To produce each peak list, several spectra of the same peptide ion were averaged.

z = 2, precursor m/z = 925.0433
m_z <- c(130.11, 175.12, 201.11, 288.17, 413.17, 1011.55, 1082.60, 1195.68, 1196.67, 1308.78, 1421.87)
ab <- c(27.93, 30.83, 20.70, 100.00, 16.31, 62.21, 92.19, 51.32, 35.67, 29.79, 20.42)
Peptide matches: {"GADAILLIAAVLPDLDIR": "90%"}
Formula: C84H145N21O25; Calculated mass: 1848.0720 Da; Order not fixed by the main ion series: G1-I5, A10-D16
Matched peaks:
y2: 288.17
y10: 1082.60
y9: 1011.55
y11: 1195.68
y11 iso1: 1196.67
y1: 175.12
y12: 1308.78
y13: 1421.87

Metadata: Species of origin: Zea mays. Fragmented by HCD. MS2 resolution: low (0.5 m/z tolerance).